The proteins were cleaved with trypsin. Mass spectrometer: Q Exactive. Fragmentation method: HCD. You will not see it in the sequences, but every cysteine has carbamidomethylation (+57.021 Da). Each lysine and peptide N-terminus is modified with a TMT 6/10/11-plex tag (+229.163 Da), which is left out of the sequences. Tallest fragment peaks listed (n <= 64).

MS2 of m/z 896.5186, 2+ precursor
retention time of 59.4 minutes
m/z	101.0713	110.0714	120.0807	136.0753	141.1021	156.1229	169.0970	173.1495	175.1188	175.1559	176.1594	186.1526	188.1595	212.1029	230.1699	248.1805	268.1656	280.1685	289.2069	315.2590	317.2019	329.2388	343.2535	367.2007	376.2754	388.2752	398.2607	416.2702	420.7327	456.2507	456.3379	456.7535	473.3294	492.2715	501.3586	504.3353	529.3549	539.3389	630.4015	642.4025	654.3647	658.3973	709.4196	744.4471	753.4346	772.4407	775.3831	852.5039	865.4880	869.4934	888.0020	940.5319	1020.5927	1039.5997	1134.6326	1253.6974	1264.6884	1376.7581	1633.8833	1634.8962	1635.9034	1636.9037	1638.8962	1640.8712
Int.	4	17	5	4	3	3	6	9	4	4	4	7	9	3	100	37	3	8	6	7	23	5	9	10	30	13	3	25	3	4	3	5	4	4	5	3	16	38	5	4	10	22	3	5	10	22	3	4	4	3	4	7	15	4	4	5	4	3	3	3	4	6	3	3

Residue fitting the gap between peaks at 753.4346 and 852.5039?
For a gap of 99.0693, the match is valine (V), with residue mass 99.0684.

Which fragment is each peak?
imm Y 136.0753, internal PA-CO 141.1021, internal PA 169.0970, internal NP 212.1029, cleaved tag 230.1699, internal PAV 268.1656, a1 289.2069, b1 317.2019, y1 376.2754, a2 388.2752, b2-H2O 398.2607, b2 416.2702, a3 501.3586, b3 529.3549, y2 539.3389, a4 630.4015, y3 654.3647, b4 658.3973, a5 744.4471, y4 753.4346, b5 772.4407, y5 852.5039, b6 869.4934, prec-NH3^2 888.0020, b7 940.5319, y7 1020.5927, b8 1039.5997, y8 1134.6326, b10 1253.6974, y10 1376.7581

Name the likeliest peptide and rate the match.
SVLENPAVVDYK, probability 99%

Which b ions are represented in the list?
b1, b2, b3, b4, b5, b6, b7, b8 and b10.

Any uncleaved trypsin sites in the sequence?
Missed sites: 0.